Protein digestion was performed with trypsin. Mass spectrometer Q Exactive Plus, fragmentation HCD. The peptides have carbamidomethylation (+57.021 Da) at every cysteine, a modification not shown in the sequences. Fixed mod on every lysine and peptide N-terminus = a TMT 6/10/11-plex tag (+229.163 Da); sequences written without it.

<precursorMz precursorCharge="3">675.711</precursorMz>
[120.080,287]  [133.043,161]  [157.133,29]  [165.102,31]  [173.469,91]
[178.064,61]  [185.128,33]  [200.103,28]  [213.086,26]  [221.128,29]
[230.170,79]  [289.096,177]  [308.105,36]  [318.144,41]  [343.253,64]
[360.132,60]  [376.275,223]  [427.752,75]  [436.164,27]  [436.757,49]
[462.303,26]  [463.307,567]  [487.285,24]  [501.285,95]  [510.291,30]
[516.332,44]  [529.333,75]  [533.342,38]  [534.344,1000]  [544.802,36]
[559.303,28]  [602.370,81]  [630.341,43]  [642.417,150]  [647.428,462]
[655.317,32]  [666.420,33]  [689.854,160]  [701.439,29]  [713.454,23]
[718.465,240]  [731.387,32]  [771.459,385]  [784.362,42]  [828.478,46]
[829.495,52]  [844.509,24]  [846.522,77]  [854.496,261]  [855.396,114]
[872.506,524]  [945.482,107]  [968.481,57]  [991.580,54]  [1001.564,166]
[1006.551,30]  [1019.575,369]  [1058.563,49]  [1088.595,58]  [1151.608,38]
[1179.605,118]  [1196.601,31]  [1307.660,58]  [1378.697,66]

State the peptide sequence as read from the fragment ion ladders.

Precursor at m/z 675.711 and 3+, hence neutral mass 2024.111 Da.

y ions in order from the C-terminus, measured from water plus a proton (19.018):
y1 376.275: +357.257 = K(+229.16)
y2 463.307: +87.032 = S
y3 534.344: +71.037 = A
y4 647.428: +113.084 = L/I
y5 718.465: +71.037 = A
y6 846.522: +128.057 = Q
y7 1006.551: +160.029 = C(+57.02)
From: last y ion; to: whole peptide (MH+); difference: 1018.57 = an unassigned stretch

Reading from the N-terminal end, the b series starts at a proton (1.007):
b1 343.253: +342.246 = L/I with the terminal +229.16
b2 529.333: +186.080 = W
b3 642.417: +113.084 = L/I
b4 771.459: +129.042 = E
b5 872.506: +101.047 = T
b6 1019.575: +147.069 = F
b7 1179.605: +160.030 = C(+57.02)
b8 1307.660: +128.055 = Q
b9 1378.697: +71.037 = A

Answer: the peptide is IWLETFCQAIASK, with calculated mass 2024.117 Da. The mass differences alone cannot distinguish L from I.

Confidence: 0.99
Fragment annotation:
534.344: y3
463.307: y2
872.506: b5
647.428: y4
771.459: b4
1019.575: b6
120.080: immonium F
854.496: b5-H2O
718.465: y5
376.275: y1
289.096: CQ internal
1001.564: b6-H2O
133.043: immonium C(cam)
642.417: b3
1179.605: b7
230.170: whole tag
846.522: y6
529.333: b2
1378.697: b9
343.253: b1
360.132: CQA internal
1307.660: b8
991.580: a6
829.495: y6-NH3
516.332: y3-H2O
1151.608: a7
308.105: FC internal
185.128: AI internal
1006.551: y7
157.133: AI-CO internal
701.439: y5-NH3
200.103: QA internal
436.164: FCQ internal
844.509: a5